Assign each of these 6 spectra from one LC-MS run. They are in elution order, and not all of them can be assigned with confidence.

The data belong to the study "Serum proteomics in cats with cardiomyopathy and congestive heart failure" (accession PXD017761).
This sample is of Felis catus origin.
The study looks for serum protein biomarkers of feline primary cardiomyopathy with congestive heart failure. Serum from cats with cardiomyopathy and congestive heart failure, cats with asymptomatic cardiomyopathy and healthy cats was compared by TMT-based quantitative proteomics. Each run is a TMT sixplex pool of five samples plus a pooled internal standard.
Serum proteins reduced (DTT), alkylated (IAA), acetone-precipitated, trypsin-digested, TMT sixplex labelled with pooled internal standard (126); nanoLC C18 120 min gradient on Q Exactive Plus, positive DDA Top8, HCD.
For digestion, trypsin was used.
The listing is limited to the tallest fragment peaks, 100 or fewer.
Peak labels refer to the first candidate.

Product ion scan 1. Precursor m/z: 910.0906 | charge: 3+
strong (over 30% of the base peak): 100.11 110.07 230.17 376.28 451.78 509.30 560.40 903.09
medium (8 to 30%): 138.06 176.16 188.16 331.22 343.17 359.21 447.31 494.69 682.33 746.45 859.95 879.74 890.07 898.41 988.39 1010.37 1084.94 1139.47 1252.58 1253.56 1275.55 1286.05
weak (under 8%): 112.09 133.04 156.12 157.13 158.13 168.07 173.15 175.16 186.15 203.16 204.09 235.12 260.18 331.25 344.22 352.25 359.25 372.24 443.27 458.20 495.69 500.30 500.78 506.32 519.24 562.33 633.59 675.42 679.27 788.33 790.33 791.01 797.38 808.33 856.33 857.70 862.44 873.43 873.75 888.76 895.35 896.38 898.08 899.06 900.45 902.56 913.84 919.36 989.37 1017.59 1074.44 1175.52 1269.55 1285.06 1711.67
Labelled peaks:
376.28	y1 +K[+229.1629]
447.31	y2 +A
560.40	y3 +L
675.42	y4 +D
746.45	y5 +A
902.56	y6 +R
451.78	y6++
1017.59	y7 +D
509.30	y7++
682.33	y10++ +C[+57.0215]AD
859.95	y13++ +LLE
359.21	b1 +[+229.1629]-E
519.24	b2 +C[+57.0215]
679.27	b3 +C[+57.0215]
1010.37	b6 +HGD[+21.9819]
1711.67	b12
856.33	b12++
913.84	b13++ +D
1084.94	b16++ +RAD
359.25	y1-NH3
443.27	y6-NH3++
500.30	y7-H2O++
500.78	y7-NH3++
331.22	a1
343.17	int(DRA)
458.20	int(ADDR)
110.07	Imm-H
112.09	Imm-R-NH3
133.04	Imm-C(cam)
230.17	cleaved tag
Peptide call: [+229.1629]-EC[+57.0215]C[+57.0215]HGDLLEC[+57.0215]ADDRADLAK[+229.1629] with a sodium ion in place of a proton (+21.982 Da); the site is not settled
Certainty: 90%
Neutral mass: 2727.250 Da

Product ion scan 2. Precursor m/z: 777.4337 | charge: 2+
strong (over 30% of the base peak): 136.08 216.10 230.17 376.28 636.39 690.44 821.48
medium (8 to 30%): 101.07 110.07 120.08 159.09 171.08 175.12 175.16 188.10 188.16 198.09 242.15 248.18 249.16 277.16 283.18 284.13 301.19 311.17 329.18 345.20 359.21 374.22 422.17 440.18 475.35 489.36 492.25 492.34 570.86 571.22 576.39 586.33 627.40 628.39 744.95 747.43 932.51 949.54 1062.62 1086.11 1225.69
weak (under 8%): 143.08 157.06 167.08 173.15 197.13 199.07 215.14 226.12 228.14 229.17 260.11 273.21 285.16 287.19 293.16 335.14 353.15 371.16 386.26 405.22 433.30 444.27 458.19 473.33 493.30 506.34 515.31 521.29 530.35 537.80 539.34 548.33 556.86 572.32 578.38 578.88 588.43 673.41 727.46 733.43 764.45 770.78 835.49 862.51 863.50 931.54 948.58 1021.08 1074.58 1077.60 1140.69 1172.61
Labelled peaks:
376.28	y1 +K[+229.1629]
489.36	y2 +L
576.39	y3 +S
690.44	y4 +N
821.48	y5 +M
949.54	y6 +Q
1062.62	y7 +L
1225.69	y8 +Y
216.10	b2 +NT
329.18	b3 +L
492.25	b4 +Y
673.41	y4-NH3
932.51	y6-NH3
198.09	b2-H2O
199.07	b2-NH3
311.17	b3-H2O
188.10	a2
301.19	a3
405.22	int(YLQ)
101.07	Imm-Q
136.08	Imm-Y
230.17	cleaved tag
Peptide call: NTLYLQMNSLK[+229.1629]
Certainty: 50%
Other candidates: NTIYLQMNSLK[+229.1629] (confidence 50%)
These differ only by I and L, which have the same mass.
Neutral mass: 1552.853 Da

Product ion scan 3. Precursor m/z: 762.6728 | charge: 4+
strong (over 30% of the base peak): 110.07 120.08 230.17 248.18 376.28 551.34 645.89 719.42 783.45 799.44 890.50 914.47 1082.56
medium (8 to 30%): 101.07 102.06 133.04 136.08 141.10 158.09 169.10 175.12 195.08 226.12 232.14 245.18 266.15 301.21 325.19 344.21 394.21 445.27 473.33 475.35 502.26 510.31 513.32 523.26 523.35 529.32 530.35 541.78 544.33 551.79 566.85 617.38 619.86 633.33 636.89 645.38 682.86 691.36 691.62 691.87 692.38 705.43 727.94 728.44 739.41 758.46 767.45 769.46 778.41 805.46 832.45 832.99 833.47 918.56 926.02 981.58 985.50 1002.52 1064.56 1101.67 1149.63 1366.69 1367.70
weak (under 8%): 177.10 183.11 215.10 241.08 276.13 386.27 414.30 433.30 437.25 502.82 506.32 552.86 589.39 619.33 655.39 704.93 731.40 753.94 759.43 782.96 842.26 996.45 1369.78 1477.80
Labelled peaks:
175.12	y1 +R
513.32	y4 +PIQ
799.44	y7 +GQT
914.47	y8 +N[+0.9840]
985.50	y9 +A
1082.56	y10 +P
541.78	y10++
691.36	y13++ +DAI
1064.56	y20++
510.31	b5++
566.85	b6++ +I
617.38	b7++ +T
645.89	b8++ +G
719.42	b9++ +F
783.45	b10++ +Q
832.99	b11++ +V
890.50	b12++ +D
926.02	b13++ +A
158.09	y1-NH3
636.89	b8-H2O++
101.07	Imm-Q
102.06	Imm-E
120.08	Imm-F
230.17	cleaved tag
Peptide call: [+229.1629]-TK[+229.1629]TETITGFQVDAIPAN[+0.9840]GQTPIQR picked at isotope +2
Certainty: 90%
Bond coverage: 16 of 23; Neutral mass: 3046.662 Da (M+2 peak)

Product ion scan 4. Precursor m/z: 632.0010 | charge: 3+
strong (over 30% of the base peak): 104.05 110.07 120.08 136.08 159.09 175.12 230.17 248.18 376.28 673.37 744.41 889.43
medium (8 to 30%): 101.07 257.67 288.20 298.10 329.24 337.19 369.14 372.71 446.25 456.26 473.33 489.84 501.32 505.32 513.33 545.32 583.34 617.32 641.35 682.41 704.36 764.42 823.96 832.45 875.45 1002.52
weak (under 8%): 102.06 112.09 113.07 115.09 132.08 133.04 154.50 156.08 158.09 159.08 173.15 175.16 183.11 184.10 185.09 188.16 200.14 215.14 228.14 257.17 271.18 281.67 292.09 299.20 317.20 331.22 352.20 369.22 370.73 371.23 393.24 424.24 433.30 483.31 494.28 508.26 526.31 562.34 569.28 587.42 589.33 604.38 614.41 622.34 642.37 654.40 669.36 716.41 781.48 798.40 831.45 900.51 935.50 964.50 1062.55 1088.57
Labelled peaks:
175.12	y1 +R
288.20	y2 +L
617.32	y5 +AEE
704.36	y6 +S
889.43	y8 +GQ
1002.52	y9 +L
317.20	b1 +[+229.1629]-S
446.25	b2 +E
545.32	b3 +V
673.37	b4 +Q
744.41	b5 +A
158.09	y1-NH3
271.18	y2-NH3
716.41	a5
101.07	Imm-Q
102.06	Imm-E
104.05	Imm-M
112.09	Imm-R-NH3
230.17	cleaved tag
Peptide call: [+229.1629]-SEVQAM[+15.9949]LGQSAEELR picked at isotope +1
Certainty: 90%
Bond coverage: 11 of 14; Neutral mass: 1892.981 Da (M+1 peak)

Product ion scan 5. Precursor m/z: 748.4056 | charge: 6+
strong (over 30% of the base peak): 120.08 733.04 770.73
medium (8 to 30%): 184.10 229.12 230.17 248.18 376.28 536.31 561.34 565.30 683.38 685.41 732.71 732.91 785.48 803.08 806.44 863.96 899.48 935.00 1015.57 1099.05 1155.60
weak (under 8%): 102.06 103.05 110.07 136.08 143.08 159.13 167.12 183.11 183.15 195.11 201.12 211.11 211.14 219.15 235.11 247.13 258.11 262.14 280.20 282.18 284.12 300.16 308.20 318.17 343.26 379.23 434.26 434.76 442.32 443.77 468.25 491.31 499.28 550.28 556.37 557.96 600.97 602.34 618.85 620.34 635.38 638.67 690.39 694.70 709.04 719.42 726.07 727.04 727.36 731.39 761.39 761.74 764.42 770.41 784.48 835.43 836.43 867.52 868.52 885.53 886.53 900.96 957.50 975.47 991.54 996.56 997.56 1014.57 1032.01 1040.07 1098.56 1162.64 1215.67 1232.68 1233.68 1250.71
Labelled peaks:
376.28	y1 +K[+229.1629]
491.31	y2 +D
836.43	y18+++
343.26	b1 +[+229.1629]-L
442.32	b2 +V
556.37	b3 +N
685.41	b4 +E
784.48	b5 +V
885.53	b6 +T
1014.57	b7 +E
1232.68	b9 +FA
867.52	b6-H2O
996.56	b7-H2O
102.06	Imm-E
110.07	Imm-H
120.08	Imm-F
230.17	cleaved tag
785.48	b5 iso1
868.52	b6-H2O iso1
886.53	b6 iso1
997.56	b7-H2O iso1
1015.57	b7 iso1
1233.68	b9 iso1
Peptide call: [+229.1629]-LVNEVTEFAK[+229.1629]GC[+57.0215]VADQSAANC[+57.0215]EK[+229.1629]SLHELFGDK[+229.1629] picked at isotope +2
Certainty: 80%
Other candidates: [+229.1629]-LVNEVTEFAK[+229.1629]GC[+57.0215]VADQSAAN[+0.9840]C[+57.0215]EK[+229.1629]SLHELFGDK[+229.1629] picked at isotope +1 (confidence 5%); another sequence or form (confidence 15%)
A deamidated peptide is hard to tell from a heavier isotope of the unmodified one.
Neutral mass: 4484.390 Da (M+2 peak)

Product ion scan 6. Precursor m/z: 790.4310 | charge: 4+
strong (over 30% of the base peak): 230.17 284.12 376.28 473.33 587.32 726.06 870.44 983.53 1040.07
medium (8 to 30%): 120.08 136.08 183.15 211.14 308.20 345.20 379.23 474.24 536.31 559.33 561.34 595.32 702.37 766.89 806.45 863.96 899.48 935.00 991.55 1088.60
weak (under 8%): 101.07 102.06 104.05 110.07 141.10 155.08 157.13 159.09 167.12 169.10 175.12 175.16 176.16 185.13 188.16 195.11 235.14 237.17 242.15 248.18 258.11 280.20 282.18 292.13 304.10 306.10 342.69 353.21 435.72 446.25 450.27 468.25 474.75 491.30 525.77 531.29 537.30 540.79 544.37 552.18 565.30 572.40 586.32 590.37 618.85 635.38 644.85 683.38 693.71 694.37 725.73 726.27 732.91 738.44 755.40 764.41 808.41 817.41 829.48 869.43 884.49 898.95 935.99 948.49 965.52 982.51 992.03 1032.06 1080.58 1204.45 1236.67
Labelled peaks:
376.28	y1 +K[+229.1629]
536.31	y2 +C[+57.0215]
635.38	y3 +V
561.34	y5++ +K[+229.1629]E
618.85	y6++ +D
683.38	y7++ +E
732.91	y8++ +V
806.45	y9++ +F
863.96	y10++ +D
899.48	y11++ +A
935.00	y12++ +A
1040.07	y14++ +PL
693.71	y14+++
1088.60	y15++ +P
726.06	y15+++
345.20	b1 +[+229.1629]-D
474.24	b2 +E
587.32	b3 +L
870.44	b6 +PAD
983.53	b7 +L
1080.58	b8 +P
965.52	b7-H2O
446.25	a2
559.33	a3
141.10	int(PA-CO)
157.13	int(LA-CO)
167.12	int(PP-CO)
169.10	int(PA)
183.15	int(LP-CO)
185.13	int(LA)
195.11	int(PP)
211.14	int(LP)
258.11	int(AAD)
282.18	int(LPA)
284.12	int(PAD)
308.20	int(LPP)
379.23	int(PPLA)
450.27	int(PPLAA)
468.25	int(PLAAD)
565.30	int(PPLAAD)
102.06	Imm-E
120.08	Imm-F
230.17	cleaved tag
Peptide call: [+229.1629]-DELPADLPPLAADFVEDK[+229.1629]EVC[+57.0215]K[+229.1629]
Certainty: 75%
Other candidates: another sequence or form (confidence 25%)
Neutral mass: 3157.695 Da